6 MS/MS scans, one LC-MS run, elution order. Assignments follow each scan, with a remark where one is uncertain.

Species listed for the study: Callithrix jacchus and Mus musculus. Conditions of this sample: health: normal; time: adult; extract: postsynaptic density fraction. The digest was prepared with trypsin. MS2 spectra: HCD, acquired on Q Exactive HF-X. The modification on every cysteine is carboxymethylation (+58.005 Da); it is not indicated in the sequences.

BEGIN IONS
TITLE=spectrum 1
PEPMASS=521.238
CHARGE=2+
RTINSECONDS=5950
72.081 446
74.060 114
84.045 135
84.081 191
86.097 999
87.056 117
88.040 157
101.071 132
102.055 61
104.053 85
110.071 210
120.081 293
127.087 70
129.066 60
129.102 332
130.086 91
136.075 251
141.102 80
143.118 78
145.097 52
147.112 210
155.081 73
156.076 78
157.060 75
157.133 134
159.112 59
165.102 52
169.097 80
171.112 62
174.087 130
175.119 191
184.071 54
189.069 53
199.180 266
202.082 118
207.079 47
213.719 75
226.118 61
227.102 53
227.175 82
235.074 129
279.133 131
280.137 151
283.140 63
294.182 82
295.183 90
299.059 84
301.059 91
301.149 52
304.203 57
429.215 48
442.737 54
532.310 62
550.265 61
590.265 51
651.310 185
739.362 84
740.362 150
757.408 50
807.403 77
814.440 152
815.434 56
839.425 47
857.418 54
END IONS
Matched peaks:
immonium V 72.081
immonium T 74.060
immonium L/I 86.097
immonium M 104.053
y1 175.119
a2 207.079
b2 235.074
y4 550.265
y5 651.310
y7 807.403
Peptide candidates:
#1 M(+15.99)SGVTTCLR (possible, 55%)

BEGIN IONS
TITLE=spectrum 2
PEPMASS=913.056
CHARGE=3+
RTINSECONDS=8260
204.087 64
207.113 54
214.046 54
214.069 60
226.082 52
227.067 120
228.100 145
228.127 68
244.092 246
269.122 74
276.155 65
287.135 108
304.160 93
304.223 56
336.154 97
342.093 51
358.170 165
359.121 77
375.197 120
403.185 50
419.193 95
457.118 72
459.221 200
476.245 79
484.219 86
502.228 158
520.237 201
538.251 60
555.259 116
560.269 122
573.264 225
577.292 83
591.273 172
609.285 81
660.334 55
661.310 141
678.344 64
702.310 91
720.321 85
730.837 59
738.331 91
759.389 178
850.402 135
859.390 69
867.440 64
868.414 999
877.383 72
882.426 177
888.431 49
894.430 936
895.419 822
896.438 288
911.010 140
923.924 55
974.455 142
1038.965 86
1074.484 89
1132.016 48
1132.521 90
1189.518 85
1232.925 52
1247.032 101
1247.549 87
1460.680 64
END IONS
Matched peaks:
b2-H2O 226.082
b2-NH3 227.067
b2 244.092
y2 276.155
b3-NH3 342.093
b3 359.121
b4-NH3 457.118
y12^2 730.837
y6 759.389
y7 888.431
y15^2 895.419
y16^2 923.924
y17^2 974.455
y18^2 1038.965
y19^2 1074.484
y20^2 1132.016
y20^2 M+1 1132.521
y21^2 1189.518
y22^2 1247.032
y12 1460.680
Peptide candidates:
#1 DQDDDAETGLTDGEEKEEPKEEEK picked at isotope +1 (confident, 99%)

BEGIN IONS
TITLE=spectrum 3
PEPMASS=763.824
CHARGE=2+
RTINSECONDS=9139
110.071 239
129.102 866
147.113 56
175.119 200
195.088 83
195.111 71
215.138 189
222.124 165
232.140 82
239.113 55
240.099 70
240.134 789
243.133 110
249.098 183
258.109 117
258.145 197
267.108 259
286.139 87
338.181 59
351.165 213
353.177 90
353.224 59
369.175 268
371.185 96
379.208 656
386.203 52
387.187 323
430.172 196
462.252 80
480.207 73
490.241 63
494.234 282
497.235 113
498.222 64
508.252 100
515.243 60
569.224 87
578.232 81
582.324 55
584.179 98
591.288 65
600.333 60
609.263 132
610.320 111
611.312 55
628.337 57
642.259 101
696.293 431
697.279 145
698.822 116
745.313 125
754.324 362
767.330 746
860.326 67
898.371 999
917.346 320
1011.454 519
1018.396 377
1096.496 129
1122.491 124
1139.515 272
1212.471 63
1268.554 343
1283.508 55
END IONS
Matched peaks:
immonium H 110.071
y1 175.119
a2 215.138
b2 243.133
b4-H2O 353.177
internal-LAGH 379.208
b5-H2O 490.241
b5 508.252
y9-H2O^2 569.224
y9^2 578.232
y4 584.179
b6-H2O 591.288
y11^2 642.259
prec-H2O^2 754.324
y6 860.326
y7 917.346
y8 1018.396
y10 1212.471
y11 1283.508
Peptide candidates:
#1 ELAGHTGYLSCCR picked at isotope +1 (confident, 99%)

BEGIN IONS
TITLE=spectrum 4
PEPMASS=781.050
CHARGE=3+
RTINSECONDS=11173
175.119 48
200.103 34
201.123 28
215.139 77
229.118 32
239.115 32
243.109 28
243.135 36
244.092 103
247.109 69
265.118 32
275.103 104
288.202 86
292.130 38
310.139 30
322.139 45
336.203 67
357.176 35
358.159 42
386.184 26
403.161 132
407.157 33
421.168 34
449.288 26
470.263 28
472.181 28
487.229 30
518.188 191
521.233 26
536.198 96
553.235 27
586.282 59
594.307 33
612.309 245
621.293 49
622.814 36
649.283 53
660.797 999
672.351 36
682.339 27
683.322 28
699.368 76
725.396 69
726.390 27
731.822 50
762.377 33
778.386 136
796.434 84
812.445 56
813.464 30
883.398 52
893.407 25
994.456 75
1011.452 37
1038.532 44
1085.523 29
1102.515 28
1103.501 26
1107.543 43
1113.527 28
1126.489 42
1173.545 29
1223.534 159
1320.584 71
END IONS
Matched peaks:
b9^2 487.229
b6 586.282
y6-H2O 594.307
y6 612.309
b7-NH3 682.339
b7 699.368
y7 725.396
y8 796.434
b8 812.445
y10 1038.532
b10 1102.515
b11 1173.545
Peptide candidates:
#1 KDDGGIIICEAQNQALPSGHSK picked at isotope +2 (probable, 90%)

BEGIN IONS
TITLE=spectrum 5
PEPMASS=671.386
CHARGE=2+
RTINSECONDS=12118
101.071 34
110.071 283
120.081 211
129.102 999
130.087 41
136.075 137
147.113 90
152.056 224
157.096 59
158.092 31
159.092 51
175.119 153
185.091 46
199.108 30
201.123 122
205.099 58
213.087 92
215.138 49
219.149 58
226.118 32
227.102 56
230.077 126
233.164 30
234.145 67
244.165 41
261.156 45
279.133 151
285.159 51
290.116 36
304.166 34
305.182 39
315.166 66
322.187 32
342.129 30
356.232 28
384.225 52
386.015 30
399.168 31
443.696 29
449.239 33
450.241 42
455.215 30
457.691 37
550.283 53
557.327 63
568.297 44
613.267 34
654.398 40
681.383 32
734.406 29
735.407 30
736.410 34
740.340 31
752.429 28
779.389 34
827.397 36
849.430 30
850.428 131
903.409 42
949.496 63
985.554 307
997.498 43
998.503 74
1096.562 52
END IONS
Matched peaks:
y1-H2O 129.102
y1-NH3 130.087
y1 147.113
a2 201.123
y2 234.145
y3 305.182
y10^2 557.327
y9 985.554
Peptide candidates:
#1 DLKPEN(+0.98)LLLASK (possible, 60%)

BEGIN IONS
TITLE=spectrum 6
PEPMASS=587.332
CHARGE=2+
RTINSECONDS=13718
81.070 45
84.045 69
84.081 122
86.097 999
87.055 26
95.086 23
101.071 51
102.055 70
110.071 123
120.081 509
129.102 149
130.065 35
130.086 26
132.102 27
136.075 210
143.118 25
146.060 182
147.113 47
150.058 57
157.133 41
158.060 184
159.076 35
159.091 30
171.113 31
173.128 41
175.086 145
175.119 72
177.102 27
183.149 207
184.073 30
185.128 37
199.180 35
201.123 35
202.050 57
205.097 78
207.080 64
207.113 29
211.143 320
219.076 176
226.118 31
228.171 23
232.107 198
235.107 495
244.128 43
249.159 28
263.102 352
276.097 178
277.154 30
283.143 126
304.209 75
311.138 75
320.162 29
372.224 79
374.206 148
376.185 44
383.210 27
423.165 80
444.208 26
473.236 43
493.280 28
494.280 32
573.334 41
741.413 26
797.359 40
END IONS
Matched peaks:
immonium Q-NH3 84.045
immonium L/I 86.097
immonium Q 101.071
y1 150.058
a2 173.128
b2 201.123
y2 207.080
y3 320.162
b4 444.208
b7 741.413
Peptide candidates:
#1 SLQDIIAILGM (possible, 60%)